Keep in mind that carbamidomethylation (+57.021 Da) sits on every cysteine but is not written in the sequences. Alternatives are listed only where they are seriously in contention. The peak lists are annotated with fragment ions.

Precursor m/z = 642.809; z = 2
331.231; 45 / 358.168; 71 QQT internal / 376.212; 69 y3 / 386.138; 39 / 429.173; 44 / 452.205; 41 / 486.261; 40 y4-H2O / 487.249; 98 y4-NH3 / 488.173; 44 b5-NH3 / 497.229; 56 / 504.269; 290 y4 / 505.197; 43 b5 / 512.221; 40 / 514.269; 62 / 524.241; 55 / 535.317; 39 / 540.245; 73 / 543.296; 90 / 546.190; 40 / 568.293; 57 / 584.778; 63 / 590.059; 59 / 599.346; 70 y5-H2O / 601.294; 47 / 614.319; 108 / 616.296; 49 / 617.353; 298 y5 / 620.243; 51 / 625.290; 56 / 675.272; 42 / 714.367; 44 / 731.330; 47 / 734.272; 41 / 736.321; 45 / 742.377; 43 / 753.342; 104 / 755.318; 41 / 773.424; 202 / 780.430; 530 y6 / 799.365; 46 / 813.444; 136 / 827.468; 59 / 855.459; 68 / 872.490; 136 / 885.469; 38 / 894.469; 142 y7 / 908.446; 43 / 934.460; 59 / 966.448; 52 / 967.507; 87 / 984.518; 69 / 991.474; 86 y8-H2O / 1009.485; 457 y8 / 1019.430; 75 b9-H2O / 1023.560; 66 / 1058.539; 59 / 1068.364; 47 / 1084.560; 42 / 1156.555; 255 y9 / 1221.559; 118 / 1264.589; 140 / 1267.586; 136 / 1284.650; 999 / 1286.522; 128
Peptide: AGFDNYIQQTK
Estimated confidence: confident, 99%
Calculated mass: 1283.6146 Da; Matched intensity: 38%; Bonds covered: 7 of 10; Protein match: Protein transport protein SEC22 (PDIGIT_LOCUS6685, A0A9W4XUS1); Protein positions: 113-123; Organism: Periconia digitata; Specificity: one end was not made by the enzyme

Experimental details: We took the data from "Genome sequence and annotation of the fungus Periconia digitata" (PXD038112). Origin (species): Periconia digitata. Sample conditions: strain: Y3 (CNCM I-4278); material: mycelium. Protease: trypsin. These spectra were measured on timsTOF Pro.